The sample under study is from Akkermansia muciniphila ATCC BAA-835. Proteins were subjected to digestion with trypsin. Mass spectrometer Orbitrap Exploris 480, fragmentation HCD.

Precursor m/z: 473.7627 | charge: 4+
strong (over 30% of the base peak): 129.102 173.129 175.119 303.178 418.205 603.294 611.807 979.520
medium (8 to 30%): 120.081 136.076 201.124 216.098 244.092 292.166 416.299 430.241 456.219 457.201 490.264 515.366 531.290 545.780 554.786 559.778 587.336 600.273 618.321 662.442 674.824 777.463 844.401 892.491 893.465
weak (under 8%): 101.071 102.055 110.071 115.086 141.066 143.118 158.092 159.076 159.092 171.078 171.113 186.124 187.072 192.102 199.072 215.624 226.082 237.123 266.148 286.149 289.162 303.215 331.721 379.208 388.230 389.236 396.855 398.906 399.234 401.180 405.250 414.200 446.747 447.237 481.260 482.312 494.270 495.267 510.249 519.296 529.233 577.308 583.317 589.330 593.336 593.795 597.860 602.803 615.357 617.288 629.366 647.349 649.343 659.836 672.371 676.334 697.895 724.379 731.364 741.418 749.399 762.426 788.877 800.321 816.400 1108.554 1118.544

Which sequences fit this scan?
YKINQKLGLDTSLDQR
Confidence: 99%

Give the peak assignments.
175.119 [y1], 303.178 [y2], 418.205 [y3], 531.290 [y4], 266.148 [y4++], 618.321 [y5], 292.166 [b2], 405.250 [b3], 519.296 [b4], 647.349 [b5], 388.230 [b6++], 587.336 [b10++], 158.092 [y1-NH3], 286.149 [y2-NH3], 401.180 [y3-NH3], 672.371 [b12-H2O++], 101.071 [Q immonium], 136.076 [Y immonium]

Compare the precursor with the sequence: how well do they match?
The mass error is +2.8 ppm, as the calculated m/z is 473.7614.

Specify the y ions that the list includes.
y1, y2, y3, y4 and y5.

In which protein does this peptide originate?
DNA-directed RNA polymerase subunit beta (rpoB, B2UQY2), residues 335 to 350.

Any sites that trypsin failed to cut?
After K2 and K6; 2 in total.